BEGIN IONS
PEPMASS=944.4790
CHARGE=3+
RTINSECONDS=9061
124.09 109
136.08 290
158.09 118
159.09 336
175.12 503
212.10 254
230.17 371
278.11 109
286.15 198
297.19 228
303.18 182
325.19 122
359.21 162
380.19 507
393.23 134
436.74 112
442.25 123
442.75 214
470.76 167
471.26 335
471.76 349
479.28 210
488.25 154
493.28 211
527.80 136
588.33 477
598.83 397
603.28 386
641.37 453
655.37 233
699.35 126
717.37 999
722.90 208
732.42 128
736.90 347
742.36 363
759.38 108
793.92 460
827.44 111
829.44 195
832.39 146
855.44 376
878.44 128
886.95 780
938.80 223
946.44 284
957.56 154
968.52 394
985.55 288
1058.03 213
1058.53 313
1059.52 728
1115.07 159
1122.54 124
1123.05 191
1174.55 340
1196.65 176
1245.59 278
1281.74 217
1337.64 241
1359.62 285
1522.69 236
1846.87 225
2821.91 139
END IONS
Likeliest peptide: [+229.1629]-EEDRIIPGGIYNADLNDEWVQR
Conf.: almost certain, 99%
Modified residues: a TMT 6/10/11-plex tag on the N-terminus
Calculated mass: 2830.4089 Da
Precursor mass error: +2.2 ppm
Share of listed intensity explained: 80%
Taxon: Homo sapiens
Peak annotations: 136.08: imm Y | 158.09: y1-NH3 | 159.09: imm W | 175.12: y1 | 212.10: PGG internal | 230.17: cleaved tag | 278.11: YN internal | 286.15: y2-NH3 | 303.18: y2 | 325.19: IPGG internal | 359.21: b1 | 380.19: b4++ | 436.74: b5++ | 488.25: b2 | 493.28: b6++ | 588.33: y4 | 598.83: b9++ | 603.28: b3 | 655.37: b10++ | 699.35: y5-H2O | 717.37: y5 | 736.90: b11++ | 742.36: b4-NH3 | 759.38: b4 | 793.92: b12++ | 829.44: b13++ | 832.39: y6 | 855.44: b5-NH3 | 878.44: b14-NH3++ | 886.95: b14++ | 938.80: precursor-NH3+++ | 946.44: y7 | 957.56: a6 | 968.52: b6-NH3 | 985.55: b6 | 1058.03: b17++ | 1058.53: b17++ isotope | 1059.52: y8 | 1115.07: y19++ | 1122.54: b18++ | 1123.05: b18++ isotope | 1174.55: y9 | 1196.65: b9 | 1245.59: y10 | 1359.62: y11 | 1522.69: y12 | 1846.87: y16

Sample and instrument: Species of origin: Homo sapiens. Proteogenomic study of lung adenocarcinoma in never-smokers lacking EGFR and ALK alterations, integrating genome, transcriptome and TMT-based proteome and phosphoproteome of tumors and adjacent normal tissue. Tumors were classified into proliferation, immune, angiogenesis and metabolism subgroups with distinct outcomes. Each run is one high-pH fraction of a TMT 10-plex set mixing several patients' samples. The sample: material: lung tissue; clinical group: never-smoker lung adenocarcinoma without EGFR or ALK alteration; extract: tryptic peptides, high-pH reversed-phase fraction, global proteome; fraction: 10. The enzyme used for digestion was trypsin. Run on Q Exactive, fragmented with HCD.